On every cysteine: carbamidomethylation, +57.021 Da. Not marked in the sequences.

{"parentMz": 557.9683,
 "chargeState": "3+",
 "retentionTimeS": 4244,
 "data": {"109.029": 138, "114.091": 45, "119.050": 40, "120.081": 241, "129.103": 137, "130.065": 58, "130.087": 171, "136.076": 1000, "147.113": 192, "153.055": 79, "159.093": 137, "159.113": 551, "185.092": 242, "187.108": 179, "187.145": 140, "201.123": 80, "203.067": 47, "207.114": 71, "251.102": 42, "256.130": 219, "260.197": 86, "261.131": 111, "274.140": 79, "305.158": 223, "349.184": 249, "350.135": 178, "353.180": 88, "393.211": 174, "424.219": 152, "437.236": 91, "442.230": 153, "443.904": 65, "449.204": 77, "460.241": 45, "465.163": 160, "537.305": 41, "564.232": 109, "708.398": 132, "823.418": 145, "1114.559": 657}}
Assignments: 147.113 is y1 +K; 260.197 is y2 +I; 708.398 is y6; 823.418 is y7 +D; 187.108 is b2 +SV; 460.241 is b5 +TTA; 129.103 is y1-H2O; 130.087 is y1-NH3; 442.230 is b5-H2O; 159.113 is a2; 201.123 is int. VT; 203.067 is int. DS; 256.130 is int. TTA-H2O; 274.140 is int. TTA; 350.135 is int. DSF; 449.204 is int. SFDV; 465.163 is int. DSFD; 120.081 is immonium F; 136.076 is immonium Y
Rank 1: SVTTAILYDSFDVIK
Certainty: high, 90%
Other possibilities: nothing close
Mass error: +3.8 ppm | Explained intensity: 57% | Backbone bonds with an ion: 6 of 14 | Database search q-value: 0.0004 | Protein match: Small ribosomal subunit protein uS7 (rpsG, A0AA87NQS2) | Observed mass: 1670.883 Da | Stretches of unproven order: S1-V2, T3-A5, I6-Y8, S10-V13

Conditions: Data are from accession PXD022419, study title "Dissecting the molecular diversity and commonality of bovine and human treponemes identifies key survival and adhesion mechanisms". Conditions of this sample: material: cell pellet. Proteins were digested with trypsin. Recorded on Q Exactive.